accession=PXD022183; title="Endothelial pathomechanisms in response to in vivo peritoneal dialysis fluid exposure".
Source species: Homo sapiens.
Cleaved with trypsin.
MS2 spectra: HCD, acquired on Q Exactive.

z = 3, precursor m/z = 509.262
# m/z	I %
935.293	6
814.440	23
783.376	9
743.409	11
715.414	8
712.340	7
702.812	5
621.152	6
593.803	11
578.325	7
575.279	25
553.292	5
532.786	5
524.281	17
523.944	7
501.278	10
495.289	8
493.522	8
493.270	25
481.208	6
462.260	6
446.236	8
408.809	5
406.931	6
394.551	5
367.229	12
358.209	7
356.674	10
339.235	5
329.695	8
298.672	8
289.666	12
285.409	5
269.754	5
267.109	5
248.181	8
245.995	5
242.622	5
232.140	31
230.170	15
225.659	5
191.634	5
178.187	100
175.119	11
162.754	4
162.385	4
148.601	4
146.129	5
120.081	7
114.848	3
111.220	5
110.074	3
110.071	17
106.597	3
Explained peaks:
- y1, 175.12
- y2, 232.14
- y4, 446.24
- y5, 575.28
- y6, 712.34
- y6 2+, 356.67
- y7, 783.38
- b1, 367.23
- b2, 495.29
- b3 2+, 298.67
- b4, 743.41
- b5, 814.44
- b3-H2O, 578.33
- b3-H2O 2+, 289.67
- a1, 339.24
- a4, 715.41
- int HEVD, 481.21
- Imm-H, 110.07
- Imm-F, 120.08
- whole tag, 230.17
Leading candidate: [+229.1629]-HQTFAHEVDGR 0.99
Modified residues: a TMT 6/10/11-plex tag on the N-terminus; Share of listed intensity explained: 43%; Protein match: Spectrin alpha chain, erythrocytic 1 (SPTA1, P02549); Position in protein: 1541-1551; Organism: Homo sapiens; Precursor neutral mass: 1524.764 Da; Residues the ladder does not order: V8-D9